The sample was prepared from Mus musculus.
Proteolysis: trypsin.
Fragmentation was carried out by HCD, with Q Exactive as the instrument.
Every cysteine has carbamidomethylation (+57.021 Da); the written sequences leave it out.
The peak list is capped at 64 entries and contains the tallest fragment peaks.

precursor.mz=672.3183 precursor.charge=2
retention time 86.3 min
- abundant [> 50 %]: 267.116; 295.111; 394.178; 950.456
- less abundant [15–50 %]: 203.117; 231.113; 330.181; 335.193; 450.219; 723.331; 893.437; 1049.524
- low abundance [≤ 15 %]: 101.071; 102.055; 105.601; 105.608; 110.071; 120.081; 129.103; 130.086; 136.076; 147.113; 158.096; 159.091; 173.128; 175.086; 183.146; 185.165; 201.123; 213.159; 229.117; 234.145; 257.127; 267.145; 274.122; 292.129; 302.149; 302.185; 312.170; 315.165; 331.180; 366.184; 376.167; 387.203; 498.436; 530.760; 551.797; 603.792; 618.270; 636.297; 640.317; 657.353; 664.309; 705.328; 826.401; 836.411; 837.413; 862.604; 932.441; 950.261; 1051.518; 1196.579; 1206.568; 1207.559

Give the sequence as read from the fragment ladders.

A neutral mass of 1342.622 Da follows from the precursor at m/z 672.3183 with charge 2+.

Here is the y series, read from the C-terminus and starting from water plus a proton (19.018):
y1 147.113: +128.095 = K
y2 234.145: +87.032 = S
y3 335.193: +101.048 = T
y4 450.219: +115.026 = D
y5 636.297: +186.078 = W
y6 723.331: +87.034 = S
y7 836.411: +113.080 = L/I
y8 893.437: +57.026 = G
y9 950.456: +57.019 = G
y10 1049.524: +99.068 = V
y11 1196.579: +147.055 = F
Subtract the last y ion from the whole peptide (MH+): 147.05 = M(+15.99)

In the b series, reading runs from the N-terminus and begins at a proton (1.007):
b2 295.111: +294.104 = tentatively F + M(+15.99), or M + Y, order unknown
b3 394.178: +99.067 = V

Match: M(+15.99)FVGGLSWDTSK, calculated mass 1342.623 Da. The mass differences alone cannot distinguish L from I.

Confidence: 99%
What each peak is: y1 (147.113); y2 (234.145); y3 (335.193); y4 (450.219); y5 (636.297); y6 (723.331); y7 (836.411); y8 (893.437); y9 (950.456); y10 (1049.524); y11 (1196.579); b2 (295.111); b3 (394.178); y1-H2O (129.103); y1-NH3 (130.086); y9-H2O (932.441); b2-CH4SO (231.113); b3-CH4SO (330.181); b3-H2O (376.167); b4-CH4SO (387.203); a2 (267.116); a3 (366.184); precursor-CH4SO++ (640.317); internal LS-CO (173.128); internal LS (201.123); internal GGLS (315.165); Imm-F (120.081); Imm-W (159.091)